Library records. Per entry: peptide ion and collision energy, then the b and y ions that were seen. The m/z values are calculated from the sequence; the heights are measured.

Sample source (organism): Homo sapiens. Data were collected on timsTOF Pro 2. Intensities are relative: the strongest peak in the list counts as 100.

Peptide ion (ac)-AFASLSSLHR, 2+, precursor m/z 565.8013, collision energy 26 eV
312.178 73 y2
332.160 69 b3
512.294 87 y4
619.309 66 b6
799.442 43 y7
819.425 100 b8
870.479 58 y8
956.484 80 b9
1017.548 100 y9

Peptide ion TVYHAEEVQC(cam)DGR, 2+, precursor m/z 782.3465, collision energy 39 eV
347.167 47 y3
501.246 69 b4
507.198 56 y4
572.283 63 b5
635.257 48 y5
701.325 48 b6
734.325 23 y6
830.368 32 b7
863.368 82 y7
929.436 23 b8
992.410 17 y8
1057.495 19 b9
1063.447 100 y9
1200.506 57 y10
1217.526 28 b10
1332.552 33 b11
1363.570 26 y11

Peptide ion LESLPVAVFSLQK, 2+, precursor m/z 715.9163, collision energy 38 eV
243.134 44 b2
275.171 61 y2
330.166 63 b3
443.250 30 b4
475.287 100 y4
622.356 74 y5
639.371 50 b6
710.408 32 b7
721.424 41 y6
792.461 71 y7
891.530 61 y8
988.583 69 y9
1043.577 35 b10
1188.699 43 y11

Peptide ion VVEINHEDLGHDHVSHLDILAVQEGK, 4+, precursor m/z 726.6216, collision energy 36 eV
333.177 81 y3
441.271 91 b4
555.314 100 b5
560.304 93 y5
631.341 68 y6
744.425 54 y7
821.415 44 b7
830.936 83 y15++
899.466 95 y16++
972.536 43 y9
1080.527 60 b19++
1085.620 48 y10

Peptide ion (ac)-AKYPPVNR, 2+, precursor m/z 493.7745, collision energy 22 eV
405.213 21 b3
485.283 10 y4
502.266 12 b4
582.336 100 y5
698.387 11 b6
745.399 17 y6
873.494 1 y7

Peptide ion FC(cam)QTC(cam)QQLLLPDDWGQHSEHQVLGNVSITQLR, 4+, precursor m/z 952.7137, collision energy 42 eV
416.262 49 y3
436.165 44 b3
537.213 74 b4
630.393 43 y5
697.243 53 b5
717.425 48 y6
816.494 63 y7
825.302 29 b6
840.955 100 y15++
930.537 24 y8
953.360 49 b7
987.558 88 y9
1002.024 48 y18++
1066.444 56 b8
1095.064 42 y19++
1100.642 54 y10
1179.529 23 b9
1258.617 56 y22++
1292.613 76 b10
1315.160 31 y23++

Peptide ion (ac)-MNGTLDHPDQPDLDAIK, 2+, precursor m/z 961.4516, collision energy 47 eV
331.234 63 y3
446.261 73 y4
559.345 75 y5
674.281 87 b6
674.372 34 y6
771.425 73 y7
811.340 100 b7
899.483 49 y8
1023.420 35 b9
1111.563 45 y10
1151.479 54 b10

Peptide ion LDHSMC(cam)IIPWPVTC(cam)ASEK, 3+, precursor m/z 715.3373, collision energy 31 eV
429.186 20 b7++
446.216 80 y8++
453.209 20 b4
534.254 44 b9++
584.250 32 b5
587.782 88 y10++
594.255 35 y5
627.294 36 b10++
644.324 46 y11++
695.303 63 y6
744.280 52 b6
794.371 21 y7
857.364 100 b7
891.412 23 b15++
891.424 85 y8
970.448 19 b8
1077.503 47 y9
1174.556 21 y10

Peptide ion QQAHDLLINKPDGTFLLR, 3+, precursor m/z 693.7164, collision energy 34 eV
257.124 19 b2
288.203 21 y2
328.162 19 b3
347.169 18 b6++
401.287 14 y3
459.756 87 y8++
460.253 20 b8++
465.220 6 b4
523.803 19 y9++
548.355 20 y4
580.247 15 b5
580.825 39 y10++
581.322 44 b10++
637.367 29 y11++
649.403 10 y5
687.362 24 b12++
693.331 57 b6
693.909 30 y12++
706.425 23 y6
750.451 28 y13++
806.416 16 b7
807.964 17 y14++
821.452 34 y7
876.494 39 y15++
912.012 26 y16++
918.504 100 y8
919.500 47 b8
976.042 18 y17++
1033.542 14 b9
1046.599 26 y9
1160.642 4 y10
1161.637 31 b10
1273.726 7 y11
1386.810 13 y12

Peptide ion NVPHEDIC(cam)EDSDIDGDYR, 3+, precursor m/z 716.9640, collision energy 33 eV
338.182 100 y2
483.211 29 b8++
510.231 48 y4
547.732 51 b9++
577.273 42 b5
605.246 59 b10++
625.258 66 y5
672.754 59 y11++
692.300 59 b6
706.275 24 b12++
738.342 36 y6
805.384 35 b7
853.369 71 y7
940.401 50 y8
965.415 41 b8
968.387 90 y16++
1017.921 27 y17++
1055.428 33 y9
1094.457 28 b9
1184.470 22 y10
1411.543 47 b12